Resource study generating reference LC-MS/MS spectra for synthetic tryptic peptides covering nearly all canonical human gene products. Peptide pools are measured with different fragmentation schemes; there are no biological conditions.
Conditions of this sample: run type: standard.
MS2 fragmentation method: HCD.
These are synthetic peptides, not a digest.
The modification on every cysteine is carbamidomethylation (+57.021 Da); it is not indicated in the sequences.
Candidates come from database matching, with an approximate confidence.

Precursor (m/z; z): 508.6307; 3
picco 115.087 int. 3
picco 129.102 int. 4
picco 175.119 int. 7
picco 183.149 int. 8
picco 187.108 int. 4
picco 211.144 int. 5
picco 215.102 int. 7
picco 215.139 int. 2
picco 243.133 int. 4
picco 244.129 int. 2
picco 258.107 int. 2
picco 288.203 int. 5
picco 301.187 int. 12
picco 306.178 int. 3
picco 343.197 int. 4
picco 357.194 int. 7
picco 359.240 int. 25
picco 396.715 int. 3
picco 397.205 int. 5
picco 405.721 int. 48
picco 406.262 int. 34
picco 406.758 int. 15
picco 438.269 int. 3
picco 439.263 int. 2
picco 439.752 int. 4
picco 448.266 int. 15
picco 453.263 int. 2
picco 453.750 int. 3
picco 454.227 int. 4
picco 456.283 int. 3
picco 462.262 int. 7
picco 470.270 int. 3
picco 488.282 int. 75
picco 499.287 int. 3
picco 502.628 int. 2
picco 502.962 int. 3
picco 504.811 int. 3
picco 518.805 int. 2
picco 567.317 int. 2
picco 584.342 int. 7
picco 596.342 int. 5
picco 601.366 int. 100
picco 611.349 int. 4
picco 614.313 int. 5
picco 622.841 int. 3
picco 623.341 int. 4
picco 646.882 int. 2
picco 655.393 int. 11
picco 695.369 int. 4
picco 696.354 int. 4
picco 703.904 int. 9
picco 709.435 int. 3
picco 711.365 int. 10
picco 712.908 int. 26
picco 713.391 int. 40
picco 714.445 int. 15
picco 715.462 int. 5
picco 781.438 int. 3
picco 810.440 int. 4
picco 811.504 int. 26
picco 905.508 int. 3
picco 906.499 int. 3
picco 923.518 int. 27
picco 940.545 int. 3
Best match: VDKLQEPLLEALR
Confidence: 0.99
Molecular formula: C68H118N18O21 | Intensity explained: 75% | Bonds covered: 12 of 12 | Measured neutral mass: 1522.870 Da | Order not fixed by the main ion series: none
Assigned peaks:
y1: 175.119
PL-CO internal: 183.149
a2: 187.108
PL internal: 211.144
b2: 215.102
LE-CO internal: 215.139
LE internal: 243.133
DK internal: 244.129
QE internal: 258.107
y2: 288.203
y5^2: 301.187
b3: 343.197
b6^2: 357.194
y3: 359.240
b7-H2O^2: 396.715
b7-NH3^2: 397.205
b7^2: 405.721
b4-H2O: 438.269
b8-NH3^2: 453.750
b4: 456.283
b8^2: 462.262
y4-H2O: 470.270
y4: 488.282
KLQE internal: 499.287
p-H2O^3: 502.628
p-H2O^3 13C: 502.962
b9^2: 518.805
b5-NH3: 567.317
b5: 584.342
y5: 601.366
y11-NH3^2: 646.882
y11^2: 655.393
b6-H2O: 695.369
b6-NH3: 696.354
y12-H2O^2: 703.904
y12^2: 712.908
y6: 714.445
b7: 810.440
y7: 811.504
b8-H2O: 905.508
b8-NH3: 906.499
b8: 923.518
y8: 940.545